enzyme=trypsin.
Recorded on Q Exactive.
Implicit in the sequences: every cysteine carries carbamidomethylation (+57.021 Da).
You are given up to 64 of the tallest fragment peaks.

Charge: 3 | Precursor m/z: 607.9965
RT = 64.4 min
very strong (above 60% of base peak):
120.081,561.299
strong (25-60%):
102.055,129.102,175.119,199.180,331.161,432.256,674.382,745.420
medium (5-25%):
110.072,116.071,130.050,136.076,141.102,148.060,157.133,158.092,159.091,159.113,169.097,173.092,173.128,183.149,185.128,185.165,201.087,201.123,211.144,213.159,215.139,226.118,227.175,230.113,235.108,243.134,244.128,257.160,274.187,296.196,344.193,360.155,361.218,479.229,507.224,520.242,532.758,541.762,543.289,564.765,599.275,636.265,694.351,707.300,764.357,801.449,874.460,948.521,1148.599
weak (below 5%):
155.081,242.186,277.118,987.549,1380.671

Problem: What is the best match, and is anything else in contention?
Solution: ISLKPFDFEAIEASVR (confident, 99%)

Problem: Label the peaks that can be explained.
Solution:
  102.055 E immonium
  120.081 F immonium
  157.133 internal AI-CO
  158.092 y1-NH3+
  173.092 internal EA-CO
  173.128 a2+
  175.119 y1+
  185.128 internal AI
  201.087 internal EA
  201.123 b2+
  215.139 internal IE-CO
  242.186 internal LK
  243.134 internal IE
  257.160 y2-NH3+
  274.187 y2+
  277.118 internal FE
  296.196 b3-H2O+
  344.193 y3-NH3+
  360.155 internal PFD
  361.218 y3+
  432.256 y4+
  507.224 internal PFDF
  543.289 y5-H2O+
  561.299 y5+
  636.265 internal PFDFE
  674.382 y6+
  707.300 internal PFDFEA
  745.420 y7+
  801.449 b7+
  874.460 y8+
  948.521 b8+
  1148.599 b10+
  1380.671 y12+

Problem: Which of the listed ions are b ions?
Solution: b2, b7, b8 and b10.

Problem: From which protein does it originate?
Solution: Pyruvate/2-oxoglutarate dehydrogenase complex dehydrogenase (E1) component (Synpcc7942_0143, Q31RZ4), residues 235 to 250; number of other genes with the same peptide: 1.